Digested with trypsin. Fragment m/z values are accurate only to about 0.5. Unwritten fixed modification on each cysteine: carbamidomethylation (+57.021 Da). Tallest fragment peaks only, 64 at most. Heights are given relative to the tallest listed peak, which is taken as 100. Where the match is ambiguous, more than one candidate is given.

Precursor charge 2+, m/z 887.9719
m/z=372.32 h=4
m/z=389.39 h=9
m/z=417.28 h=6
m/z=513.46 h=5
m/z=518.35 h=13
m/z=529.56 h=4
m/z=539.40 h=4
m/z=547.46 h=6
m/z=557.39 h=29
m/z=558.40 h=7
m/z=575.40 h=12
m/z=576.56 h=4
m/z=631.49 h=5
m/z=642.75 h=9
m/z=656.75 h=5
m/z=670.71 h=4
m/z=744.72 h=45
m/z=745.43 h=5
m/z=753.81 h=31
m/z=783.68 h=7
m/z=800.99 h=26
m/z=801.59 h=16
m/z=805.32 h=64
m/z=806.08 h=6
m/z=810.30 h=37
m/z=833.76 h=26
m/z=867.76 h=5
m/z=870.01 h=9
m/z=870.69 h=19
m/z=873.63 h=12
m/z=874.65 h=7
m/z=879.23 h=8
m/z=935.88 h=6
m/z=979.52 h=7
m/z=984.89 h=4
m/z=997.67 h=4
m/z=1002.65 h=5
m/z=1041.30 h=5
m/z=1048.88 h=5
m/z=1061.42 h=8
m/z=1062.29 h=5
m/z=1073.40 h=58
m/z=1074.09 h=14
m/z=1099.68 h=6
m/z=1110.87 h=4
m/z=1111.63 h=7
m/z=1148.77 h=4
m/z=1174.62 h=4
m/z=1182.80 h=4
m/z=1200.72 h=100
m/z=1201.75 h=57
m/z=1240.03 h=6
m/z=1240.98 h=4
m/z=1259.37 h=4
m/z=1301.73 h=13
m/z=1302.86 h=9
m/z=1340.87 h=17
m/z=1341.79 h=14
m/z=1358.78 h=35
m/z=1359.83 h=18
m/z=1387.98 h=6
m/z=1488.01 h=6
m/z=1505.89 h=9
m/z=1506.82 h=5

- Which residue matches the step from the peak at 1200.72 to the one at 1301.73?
  The gap equals 101.01 and corresponds to threonine (T), which has a residue mass of 101.05.

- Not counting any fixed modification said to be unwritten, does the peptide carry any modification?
  Affirmative: a heavy SILAC label on K16.

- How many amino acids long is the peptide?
  It contains 16 residues.

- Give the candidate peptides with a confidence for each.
  1. GVLFGTPTELEIEFSK[+8.0142] [0.99]

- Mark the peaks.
  389.39,y3
518.35,y4
631.49,y5
873.63,y7
1002.65,y8
1200.72,y10
1301.73,y11
1358.78,y12
1505.89,y13
753.81,y13²⁺
810.30,y14²⁺
417.28,b4
575.40,b6
372.32,y3-NH3
1182.80,y10-H2O
800.99,y14-H2O²⁺
557.39,b6-H2O
997.67,b10-H2O
547.46,a6
879.23,precursor-H2O²⁺
576.56,b6 iso1
1201.75,y10 iso1
1302.86,y11 iso1
1359.83,y12 iso1
1506.82,y13 iso1